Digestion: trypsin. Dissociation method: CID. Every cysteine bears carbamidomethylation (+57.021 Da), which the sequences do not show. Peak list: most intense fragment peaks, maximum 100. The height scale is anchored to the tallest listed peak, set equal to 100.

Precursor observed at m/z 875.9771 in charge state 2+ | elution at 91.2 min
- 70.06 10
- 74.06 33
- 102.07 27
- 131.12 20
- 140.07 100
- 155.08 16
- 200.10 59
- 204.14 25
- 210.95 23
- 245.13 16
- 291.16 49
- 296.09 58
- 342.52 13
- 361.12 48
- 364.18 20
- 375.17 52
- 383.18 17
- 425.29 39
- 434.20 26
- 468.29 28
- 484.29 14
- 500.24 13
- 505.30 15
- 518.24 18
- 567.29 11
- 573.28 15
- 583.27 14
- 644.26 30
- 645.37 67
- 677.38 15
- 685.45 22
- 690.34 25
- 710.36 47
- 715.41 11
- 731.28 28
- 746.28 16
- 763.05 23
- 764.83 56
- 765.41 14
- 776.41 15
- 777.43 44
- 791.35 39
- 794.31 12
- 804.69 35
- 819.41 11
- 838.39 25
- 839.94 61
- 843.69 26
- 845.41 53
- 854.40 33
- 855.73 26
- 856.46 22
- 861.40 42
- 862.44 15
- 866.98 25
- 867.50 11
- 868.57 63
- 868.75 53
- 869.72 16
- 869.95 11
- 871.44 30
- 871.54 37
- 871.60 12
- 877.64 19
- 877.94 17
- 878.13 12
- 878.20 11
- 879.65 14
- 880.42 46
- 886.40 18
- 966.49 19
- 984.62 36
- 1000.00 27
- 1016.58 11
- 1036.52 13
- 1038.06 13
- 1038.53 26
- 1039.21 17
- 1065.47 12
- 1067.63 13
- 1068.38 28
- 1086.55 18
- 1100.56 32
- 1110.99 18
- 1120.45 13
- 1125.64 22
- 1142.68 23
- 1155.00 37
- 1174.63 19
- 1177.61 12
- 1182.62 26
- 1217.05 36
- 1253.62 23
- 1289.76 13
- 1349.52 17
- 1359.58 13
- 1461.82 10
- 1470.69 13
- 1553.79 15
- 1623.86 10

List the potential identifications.
GAAFDFGTLRPILTSGK [99%]

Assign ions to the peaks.
645.37 (y12 2+); 200.10 (b3); 880.42 (b9); 871.54 (y8); 984.62 (y9); 204.14 (y2); 866.98 (precursor-H2O 2+); 1142.68 (y11); 1125.64 (y11-NH3); 505.30 (y5); 484.29 (y9-NH3 2+); 765.41 (b15-H2O 2+); 1036.52 (b10); 1289.76 (y12); 567.29 (b11 2+); 70.06 (imm(P))